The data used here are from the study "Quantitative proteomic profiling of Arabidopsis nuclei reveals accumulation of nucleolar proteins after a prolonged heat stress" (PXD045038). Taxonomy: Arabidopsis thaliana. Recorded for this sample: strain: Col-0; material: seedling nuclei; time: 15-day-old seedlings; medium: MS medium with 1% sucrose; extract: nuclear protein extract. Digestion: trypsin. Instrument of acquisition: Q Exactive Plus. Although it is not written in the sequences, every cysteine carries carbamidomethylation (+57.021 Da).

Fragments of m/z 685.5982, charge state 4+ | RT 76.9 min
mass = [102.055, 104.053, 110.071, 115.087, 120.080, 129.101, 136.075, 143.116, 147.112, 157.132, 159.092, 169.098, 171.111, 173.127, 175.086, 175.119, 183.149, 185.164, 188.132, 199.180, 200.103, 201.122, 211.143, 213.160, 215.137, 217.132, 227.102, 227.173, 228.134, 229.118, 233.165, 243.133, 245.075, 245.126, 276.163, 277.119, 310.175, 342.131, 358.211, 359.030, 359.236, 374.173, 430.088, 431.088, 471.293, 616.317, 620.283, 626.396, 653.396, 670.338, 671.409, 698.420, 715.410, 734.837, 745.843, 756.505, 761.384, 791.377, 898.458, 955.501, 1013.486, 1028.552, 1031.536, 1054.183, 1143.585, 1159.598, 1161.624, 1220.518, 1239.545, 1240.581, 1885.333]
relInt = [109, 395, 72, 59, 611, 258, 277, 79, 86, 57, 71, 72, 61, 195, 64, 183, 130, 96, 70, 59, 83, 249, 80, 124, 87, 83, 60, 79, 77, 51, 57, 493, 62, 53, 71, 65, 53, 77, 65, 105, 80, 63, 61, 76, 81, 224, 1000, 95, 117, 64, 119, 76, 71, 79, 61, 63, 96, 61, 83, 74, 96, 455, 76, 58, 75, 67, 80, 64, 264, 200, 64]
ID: FPIISILEDMLEVPEDHNNEKTR (99%)
Chemical formula: C120H191N31O40S | Share of listed intensity explained: 44% | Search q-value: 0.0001 | Protein: 17.6 kDa class II heat shock protein (HSP17.6, P29830) | Protein positions: 6-28 | Protein's organism: Arabidopsis thaliana | Precursor neutral mass: 2738.364 Da | Residues the ladder does not order: F1-P2, S5-I6, L7-D9, L11-V13, P14-E15, N18-K21
Fragment assignments: 102.055 -> imm. E, 104.053 -> imm. M, 110.071 -> imm. H, 120.080 -> imm. F, 175.119 -> y1, 217.132 -> a2, 245.126 -> b2, 276.163 -> y2, 358.211 -> b3, 374.173 -> MLE internal, 471.293 -> b4, 620.283 -> y10^2, 653.396 -> b6-H2O, 671.409 -> b6, 761.384 -> y6, 898.458 -> y7, 1013.486 -> y8, 1028.552 -> b9, 1159.598 -> b10, 1239.545 -> y10